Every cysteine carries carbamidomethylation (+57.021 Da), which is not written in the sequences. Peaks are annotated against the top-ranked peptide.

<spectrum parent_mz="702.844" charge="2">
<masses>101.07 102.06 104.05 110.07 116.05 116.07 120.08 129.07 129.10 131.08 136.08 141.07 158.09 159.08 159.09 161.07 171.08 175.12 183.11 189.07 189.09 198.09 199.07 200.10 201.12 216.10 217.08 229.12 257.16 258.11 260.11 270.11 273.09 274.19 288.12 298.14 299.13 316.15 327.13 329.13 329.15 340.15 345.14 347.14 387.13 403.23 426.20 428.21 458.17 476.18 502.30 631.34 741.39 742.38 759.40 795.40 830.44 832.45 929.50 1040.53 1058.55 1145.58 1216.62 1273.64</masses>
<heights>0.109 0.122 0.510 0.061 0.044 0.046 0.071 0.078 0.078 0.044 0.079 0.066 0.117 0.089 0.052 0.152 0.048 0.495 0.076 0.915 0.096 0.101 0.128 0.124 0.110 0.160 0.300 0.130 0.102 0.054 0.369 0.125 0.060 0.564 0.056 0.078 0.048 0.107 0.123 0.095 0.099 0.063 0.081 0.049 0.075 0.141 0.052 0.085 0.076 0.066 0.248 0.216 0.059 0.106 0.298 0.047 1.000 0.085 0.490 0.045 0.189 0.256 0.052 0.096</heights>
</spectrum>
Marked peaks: y1 +R 175.12 | y2 +V 274.19 | y3 +E 403.23 | y4 +V 502.30 | y5 +E 631.34 | y6 +Q 759.40 | y7 +A 830.44 | y8 +V 929.50 | y9 +E 1058.55 | y10 +S 1145.58 | y11 +A 1216.62 | y12 +G 1273.64 | b2 +MG 189.07 | b3 +A 260.11 | b4 +S 347.14 | b5 +E 476.18 | y1-17 158.09 | y2-17 257.16 | y6-18 741.39 | y6-17 742.38 | y9-18 1040.53 | b4-18 329.13 | b5-18 458.17 | a2 161.07 | internal-GA 129.07 | internal-AS-28 131.08 | internal-AS-18 141.07 | internal-AS 159.08 | internal-SE-28 189.09 | internal-GAS-18 198.09 | internal-SE-18 199.07 | internal-AQ 200.10 | internal-EV-28 201.12 | internal-GAS 216.10 | internal-SE 217.08 | internal-EV 229.12 | internal-QE 258.11 | internal-ASE-18 270.11 | internal-ASE 288.12 | internal-SEV-18 298.14 | internal-SEV 316.15 | internal-AQE 329.15 | internal-GASE 345.14 | internal-EVAQ 428.21 | imm Q 101.07 | imm E 102.06 | imm M 104.05
Peptide call: MGASEVAQEVEVR (prob. 99%)
Monoisotopic mass: 1403.6715 Da
Bond coverage: 12 of 12
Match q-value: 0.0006
Observed mass: 1403.673 Da
Order taken from the database: none

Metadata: The sample was prepared from Rattus norvegicus. The study defines the protein composition of scent marks deposited by female rats and compares it with voided urine and clitoral gland extracts to identify the tissue origin of scent proteins. Samples come from Brown Norway and Wistar Han laboratory females and from wild-caught females, and were analysed by label-free quantitative proteomics. Recorded for this sample: method: nanoLC-MS/MS, data-dependent acquisition, label-free. The protease used was trypsin.